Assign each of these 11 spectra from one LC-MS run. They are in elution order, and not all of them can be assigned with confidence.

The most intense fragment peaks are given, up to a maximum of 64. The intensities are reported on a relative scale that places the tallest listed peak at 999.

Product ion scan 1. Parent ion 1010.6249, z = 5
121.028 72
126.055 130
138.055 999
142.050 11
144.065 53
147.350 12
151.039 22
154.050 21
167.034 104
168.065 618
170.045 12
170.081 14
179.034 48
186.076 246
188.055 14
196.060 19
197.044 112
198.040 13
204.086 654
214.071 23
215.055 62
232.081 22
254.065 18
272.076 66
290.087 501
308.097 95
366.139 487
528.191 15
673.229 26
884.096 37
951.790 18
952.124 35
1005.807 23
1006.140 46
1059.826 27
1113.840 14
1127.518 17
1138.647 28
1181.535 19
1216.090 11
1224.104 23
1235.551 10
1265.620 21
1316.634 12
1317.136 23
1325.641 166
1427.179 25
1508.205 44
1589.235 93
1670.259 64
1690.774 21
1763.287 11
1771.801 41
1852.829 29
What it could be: no confident match

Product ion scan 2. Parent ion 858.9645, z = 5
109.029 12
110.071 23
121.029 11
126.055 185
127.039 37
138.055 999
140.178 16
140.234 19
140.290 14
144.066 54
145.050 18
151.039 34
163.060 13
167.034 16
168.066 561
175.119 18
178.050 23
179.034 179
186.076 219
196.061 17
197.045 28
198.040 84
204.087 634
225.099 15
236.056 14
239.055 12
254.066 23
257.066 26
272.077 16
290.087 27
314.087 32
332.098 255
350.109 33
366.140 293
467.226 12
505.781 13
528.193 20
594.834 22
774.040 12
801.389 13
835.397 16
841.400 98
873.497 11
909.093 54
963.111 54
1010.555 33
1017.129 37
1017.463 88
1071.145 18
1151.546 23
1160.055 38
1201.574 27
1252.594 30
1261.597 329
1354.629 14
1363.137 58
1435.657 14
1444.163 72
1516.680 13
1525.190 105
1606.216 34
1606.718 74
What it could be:
* HSIEHFNNNTDHSHLFTLR plus an N-glycan near 1972 Da; its composition is open - 0.90
Labelled peaks: H immonium (110.07), oxonium HexNAc fragment (138.06), oxonium HexNAc fragment (144.07), oxonium HexNAc-2H2O (168.07), y1 (175.12), oxonium HexNAc-H2O (186.08), oxonium HexNAc (204.09), b2 (225.10), oxonium HexHexNAc (366.14), b4 (467.23), y8(2+) (505.78), oxonium Hex2HexNAc (528.19), Y1(3+) (841.40), y7 (873.50), Y2(3+) (909.09), Y3(3+) (963.11), y8 (1010.56), Y4(3+) (1017.13), Y4(3+) iso1 (1017.46), Y5(3+) (1071.15), Y0(2+) (1160.06), Y1(2+) (1261.60), Y2(2+) (1363.14), Y3(2+) (1444.16), Y4(2+) (1525.19), Y5(2+) (1606.22), Y5(2+) iso1 (1606.72)

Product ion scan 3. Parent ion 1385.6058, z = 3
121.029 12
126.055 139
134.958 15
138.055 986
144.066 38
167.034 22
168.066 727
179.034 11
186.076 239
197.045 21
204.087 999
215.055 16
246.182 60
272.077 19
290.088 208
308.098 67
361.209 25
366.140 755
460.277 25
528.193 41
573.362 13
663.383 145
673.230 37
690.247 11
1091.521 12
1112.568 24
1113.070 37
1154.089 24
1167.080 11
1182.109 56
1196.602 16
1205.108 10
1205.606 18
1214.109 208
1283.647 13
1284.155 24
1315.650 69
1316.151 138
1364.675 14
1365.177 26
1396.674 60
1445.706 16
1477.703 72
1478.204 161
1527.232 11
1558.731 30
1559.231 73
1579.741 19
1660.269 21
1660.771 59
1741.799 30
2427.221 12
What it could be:
* IN(+1929.67)VSYTGERPSSNM(+15.99)VIVDVK isolated at M+1 - 0.90
Labelled peaks: oxonium HexNAc fragment (138.06), oxonium HexNAc fragment (144.07), oxonium HexNAc-2H2O (168.07), oxonium HexNAc-H2O (186.08), oxonium HexNAc (204.09), y2 (246.18), oxonium NeuGc-H2O (290.09), oxonium NeuGc (308.10), y3 (361.21), oxonium HexHexNAc (366.14), y4 (460.28), oxonium Hex2HexNAc (528.19), y5 (573.36), Y0(2+) (1112.57), Y0(2+) iso1 (1113.07), Y1(2+) (1214.11), Y2(2+) (1315.65), Y2(2+) iso1 (1316.15), Y3(2+) (1396.67), Y4(2+) (1477.70), Y4(2+) iso1 (1478.20), Y5(2+) (1558.73), Y5(2+) iso1 (1559.23), Y1 (2427.22)

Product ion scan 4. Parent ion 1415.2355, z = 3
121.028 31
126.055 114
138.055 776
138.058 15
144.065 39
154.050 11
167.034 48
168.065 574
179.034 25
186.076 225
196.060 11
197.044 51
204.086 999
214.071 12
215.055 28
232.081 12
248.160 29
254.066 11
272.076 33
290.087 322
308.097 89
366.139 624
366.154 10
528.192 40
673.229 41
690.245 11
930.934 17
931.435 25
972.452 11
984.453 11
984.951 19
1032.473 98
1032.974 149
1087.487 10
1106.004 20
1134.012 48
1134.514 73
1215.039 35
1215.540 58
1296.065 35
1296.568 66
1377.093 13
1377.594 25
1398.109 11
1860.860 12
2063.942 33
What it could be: no reliable match

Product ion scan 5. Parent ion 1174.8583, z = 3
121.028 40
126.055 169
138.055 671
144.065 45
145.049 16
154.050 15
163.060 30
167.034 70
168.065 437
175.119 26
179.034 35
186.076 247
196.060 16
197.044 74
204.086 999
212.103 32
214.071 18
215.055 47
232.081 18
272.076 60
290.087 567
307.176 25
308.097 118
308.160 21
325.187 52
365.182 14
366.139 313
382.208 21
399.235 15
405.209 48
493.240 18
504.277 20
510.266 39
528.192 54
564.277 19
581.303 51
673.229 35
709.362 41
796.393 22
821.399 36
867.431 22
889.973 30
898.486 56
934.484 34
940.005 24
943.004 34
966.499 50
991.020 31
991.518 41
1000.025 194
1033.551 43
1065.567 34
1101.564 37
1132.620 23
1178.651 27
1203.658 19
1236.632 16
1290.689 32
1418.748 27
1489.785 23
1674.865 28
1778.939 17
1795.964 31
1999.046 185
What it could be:
* NPLGQAQSAVVIN(+1726.59)VTER - 0.90
Labelled peaks: oxonium HexNAc fragment (138.06), oxonium HexNAc fragment (144.07), oxonium HexNAc-2H2O (168.07), y1 (175.12), oxonium HexNAc-H2O (186.08), oxonium HexNAc (204.09), b2 (212.10), oxonium NeuGc-H2O (290.09), b3-18 (307.18), oxonium NeuGc (308.10), b3-17 (308.16), b3 (325.19), b4-17 (365.18), oxonium HexHexNAc (366.14), b4 (382.21), y3 (405.21), b5-17 (493.24), y4 (504.28), b5 (510.27), oxonium Hex2HexNAc (528.19), b6-17 (564.28), b6 (581.30), b7 (709.36), b8 (796.39), b9 (867.43), Y0(2+) (898.49), b10 (966.50), Y1(2+) (1000.03), b11 (1065.57), Y2(2+) (1101.56), b12 (1178.65), Y0 (1795.96), Y1 (1999.05)

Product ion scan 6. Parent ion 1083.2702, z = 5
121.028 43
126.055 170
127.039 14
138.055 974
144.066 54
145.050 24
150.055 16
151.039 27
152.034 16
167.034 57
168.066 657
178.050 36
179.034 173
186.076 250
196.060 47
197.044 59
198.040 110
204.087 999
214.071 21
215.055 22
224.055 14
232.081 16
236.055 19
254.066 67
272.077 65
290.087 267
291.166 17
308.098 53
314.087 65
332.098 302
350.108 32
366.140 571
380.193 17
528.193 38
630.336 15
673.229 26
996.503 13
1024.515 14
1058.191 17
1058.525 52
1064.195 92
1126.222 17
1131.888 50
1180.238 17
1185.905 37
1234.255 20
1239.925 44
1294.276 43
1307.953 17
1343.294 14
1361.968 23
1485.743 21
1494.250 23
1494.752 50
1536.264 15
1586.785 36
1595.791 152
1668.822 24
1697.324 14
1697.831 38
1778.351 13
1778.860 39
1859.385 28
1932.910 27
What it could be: no peptide assigned

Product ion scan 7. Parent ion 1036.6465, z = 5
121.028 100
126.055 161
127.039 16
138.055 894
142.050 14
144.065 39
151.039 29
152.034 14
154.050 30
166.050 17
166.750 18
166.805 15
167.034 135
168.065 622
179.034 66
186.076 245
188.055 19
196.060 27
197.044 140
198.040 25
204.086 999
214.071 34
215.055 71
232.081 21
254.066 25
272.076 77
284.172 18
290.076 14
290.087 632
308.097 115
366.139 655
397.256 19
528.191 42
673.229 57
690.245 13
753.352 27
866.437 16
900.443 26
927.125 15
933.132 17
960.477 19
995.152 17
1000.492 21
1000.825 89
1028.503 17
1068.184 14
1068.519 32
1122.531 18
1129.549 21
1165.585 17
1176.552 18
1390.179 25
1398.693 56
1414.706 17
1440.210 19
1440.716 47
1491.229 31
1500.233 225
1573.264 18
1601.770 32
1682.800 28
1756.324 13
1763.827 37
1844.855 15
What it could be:
* GDTHTQILEGLQFN(+2382.82)LTQTSEADIHK - 0.90
Labelled peaks: oxonium HexNAc fragment (138.06), oxonium HexNAc fragment (144.07), oxonium HexNAc-2H2O (168.07), oxonium HexNAc-H2O (186.08), oxonium HexNAc (204.09), y2 (284.17), oxonium NeuGc-H2O (290.09), oxonium NeuGc (308.10), oxonium HexHexNAc (366.14), y3 (397.26), oxonium Hex2HexNAc (528.19), b7 (753.35), b8 (866.44), y8 (900.44), Y1(3+) (1000.49), y9 (1028.50), Y2(3+) (1068.18), Y2(3+) iso1 (1068.52), y10 (1129.55), b11 (1165.59), Y0(2+) (1398.69), b13 (1440.72), Y1(2+) (1500.23), Y1+Fuc(2+) (1573.26), Y2(2+) (1601.77), Y3(2+) (1682.80), Y4(2+) (1763.83), Y5(2+) (1844.86)

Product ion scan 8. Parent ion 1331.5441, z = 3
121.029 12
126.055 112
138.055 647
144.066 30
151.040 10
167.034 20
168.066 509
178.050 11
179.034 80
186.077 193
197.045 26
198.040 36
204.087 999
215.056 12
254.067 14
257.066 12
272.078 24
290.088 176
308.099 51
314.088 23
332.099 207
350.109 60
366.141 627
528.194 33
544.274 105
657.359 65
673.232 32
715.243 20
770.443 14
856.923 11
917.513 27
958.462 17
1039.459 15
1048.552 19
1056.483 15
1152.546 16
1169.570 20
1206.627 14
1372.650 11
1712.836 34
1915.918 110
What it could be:
* YTGN(+2277.79)ASAMFILPDQGK isolated at M+2 - 0.90
Labelled peaks: oxonium HexNAc fragment (138.06), oxonium HexNAc fragment (144.07), oxonium HexNAc-2H2O (168.07), oxonium HexNAc-H2O (186.08), oxonium HexNAc (204.09), oxonium NeuGc-H2O (290.09), oxonium NeuGc (308.10), oxonium HexHexNAc (366.14), oxonium Hex2HexNAc (528.19), y5 (544.27), y6 (657.36), y7 (770.44), Y0(2+) (856.92), y8 (917.51), Y1(2+) (958.46), b10-17 (1039.46), y9 (1048.55), b10 (1056.48), b11-17 (1152.55), b11 (1169.57), y11 (1206.63), Y0 (1712.84), Y1 (1915.92)

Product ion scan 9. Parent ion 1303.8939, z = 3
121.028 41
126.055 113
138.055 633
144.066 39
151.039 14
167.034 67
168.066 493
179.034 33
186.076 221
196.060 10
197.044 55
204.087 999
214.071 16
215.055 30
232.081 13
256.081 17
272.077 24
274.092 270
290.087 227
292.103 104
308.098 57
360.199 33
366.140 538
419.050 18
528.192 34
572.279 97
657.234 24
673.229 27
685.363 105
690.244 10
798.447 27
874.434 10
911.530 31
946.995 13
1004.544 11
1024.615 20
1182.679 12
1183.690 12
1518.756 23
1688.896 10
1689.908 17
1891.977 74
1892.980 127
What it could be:
* YTGN(+2220.77)ASALLILPDQGR - 0.90
Labelled peaks: oxonium HexNAc fragment (138.06), oxonium HexNAc fragment (144.07), oxonium HexNAc-2H2O (168.07), oxonium HexNAc-H2O (186.08), oxonium HexNAc (204.09), oxonium NeuAc-H2O (274.09), oxonium NeuGc-H2O (290.09), oxonium NeuAc (292.10), oxonium NeuGc (308.10), y3 (360.20), oxonium HexHexNAc (366.14), oxonium Hex2HexNAc (528.19), y5 (572.28), oxonium HexHexNAcNeuAc (657.23), y6 (685.36), y7 (798.45), b9-17 (874.43), y8 (911.53), b10 (1004.54), y9 (1024.62), y11 (1182.68), y11 iso1 (1183.69), Y0 (1688.90), Y0 iso1 (1689.91), Y1 (1891.98), Y1 iso1 (1892.98)

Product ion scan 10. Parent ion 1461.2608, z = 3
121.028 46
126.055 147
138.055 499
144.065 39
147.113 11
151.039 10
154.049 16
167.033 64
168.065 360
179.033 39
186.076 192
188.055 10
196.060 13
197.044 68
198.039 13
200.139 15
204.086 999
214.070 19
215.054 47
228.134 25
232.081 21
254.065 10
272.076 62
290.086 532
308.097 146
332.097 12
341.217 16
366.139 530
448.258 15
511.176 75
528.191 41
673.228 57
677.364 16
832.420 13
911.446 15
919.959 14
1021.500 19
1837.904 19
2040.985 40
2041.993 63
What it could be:
* NLINDYVSN(+2543.85)QTQGMIK - 0.90
Labelled peaks: oxonium HexNAc fragment (138.06), oxonium HexNAc fragment (144.07), y1 (147.11), oxonium HexNAc-2H2O (168.07), oxonium HexNAc-H2O (186.08), a2 (200.14), oxonium HexNAc (204.09), b2 (228.13), oxonium NeuGc-H2O (290.09), oxonium NeuGc (308.10), b3 (341.22), oxonium HexHexNAc (366.14), y4 (448.26), oxonium Hex2HexNAc (528.19), y6 (677.36), b7 (832.42), Y0 (1837.90), Y1 (2040.99), Y1 iso1 (2041.99)

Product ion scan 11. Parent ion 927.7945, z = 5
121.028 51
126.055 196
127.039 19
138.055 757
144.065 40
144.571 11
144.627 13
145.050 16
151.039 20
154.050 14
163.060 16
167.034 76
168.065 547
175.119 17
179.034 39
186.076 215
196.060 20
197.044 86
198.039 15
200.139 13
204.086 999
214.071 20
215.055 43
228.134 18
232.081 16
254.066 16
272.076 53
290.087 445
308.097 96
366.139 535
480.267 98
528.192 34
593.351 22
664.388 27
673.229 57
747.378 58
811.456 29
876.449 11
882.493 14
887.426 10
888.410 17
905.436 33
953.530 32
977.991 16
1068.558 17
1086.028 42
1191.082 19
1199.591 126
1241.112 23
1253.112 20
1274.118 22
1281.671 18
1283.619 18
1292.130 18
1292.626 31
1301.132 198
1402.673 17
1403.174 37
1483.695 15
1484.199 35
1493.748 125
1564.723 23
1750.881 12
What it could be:
* N(+2236.76)ISEGFSGIPDNVDAAFALPAHR - 0.90
Labelled peaks: oxonium HexNAc fragment (138.06), oxonium HexNAc fragment (144.07), oxonium HexNAc-2H2O (168.07), y1 (175.12), oxonium HexNAc-H2O (186.08), a2 (200.14), oxonium HexNAc (204.09), b2 (228.13), oxonium NeuGc-H2O (290.09), oxonium NeuGc (308.10), oxonium HexHexNAc (366.14), y4 (480.27), oxonium Hex2HexNAc (528.19), y5 (593.35), y6 (664.39), y14(2+) (747.38), y7 (811.46), y8 (882.49), b9-18 (887.43), b9-17 (888.41), b9 (905.44), y9 (953.53), y19(2+) (977.99), y10 (1068.56), y21(2+) (1086.03), Y0(2+) (1199.59), y12 (1281.67), Y1(2+) (1301.13), Y2(2+) (1402.67), Y2(2+) iso1 (1403.17), Y3(2+) (1483.70), Y3(2+) iso1 (1484.20), y14 (1493.75), Y4(2+) (1564.72), y17 (1750.88)

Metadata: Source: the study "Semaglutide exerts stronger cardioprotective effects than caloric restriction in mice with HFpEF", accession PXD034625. The sample originates from Mus musculus. Recorded for this sample: material: blood plasma. Digestion protease: trypsin. Fragmentation = HCD.